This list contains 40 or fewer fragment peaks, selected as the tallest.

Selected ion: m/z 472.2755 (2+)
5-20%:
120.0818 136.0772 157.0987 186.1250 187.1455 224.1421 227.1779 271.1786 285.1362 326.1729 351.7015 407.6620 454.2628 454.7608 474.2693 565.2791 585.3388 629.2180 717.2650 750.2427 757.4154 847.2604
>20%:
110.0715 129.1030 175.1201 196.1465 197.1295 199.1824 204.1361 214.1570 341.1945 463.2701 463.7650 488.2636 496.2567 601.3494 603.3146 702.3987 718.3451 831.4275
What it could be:
1) QLTIFHGK - 0.99
Mods: none | Theoretical neutral mass: 942.5287 Da | Error: +8.2 ppm | Share of listed intensity explained: 50% | Backbone bonds with an ion: 5 of 7 | Measured neutral mass: 942.536 Da
Assignments:
immonium H: 110.0715
immonium F: 120.0818
y1-H2O: 129.1030
y2-H2O: 186.1250
y2: 204.1361
a2: 214.1570
b2-H2O: 224.1421
FH internal: 285.1362
b3-NH3: 326.1729
y3: 341.1945
y6++: 351.7015
precursor-H2O++: 463.2701
precursor-NH3++: 463.7650
y4: 488.2636
b5-H2O: 585.3388
y5: 601.3494
y6: 702.3987
Probably co-isolated: LLDEEVAR (2+), giving y1 175.1201, b2 227.1779, y4 474.2693, y5 603.3146, y6 718.3451, y7 831.4275

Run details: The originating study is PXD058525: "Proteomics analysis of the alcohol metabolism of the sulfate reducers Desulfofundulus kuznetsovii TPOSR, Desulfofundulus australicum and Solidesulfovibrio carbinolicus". Sample details: material: cells; genotype: wild type; treatment: electron donor: ethanol; dose: 20 mM; medium: sulfate basal medium with cobalt and vitamin B12; time: mid-exponential phase. The proteins were cleaved with trypsin. The measurements used Orbitrap Exploris 480 as the mass spectrometer and HCD for fragmentation.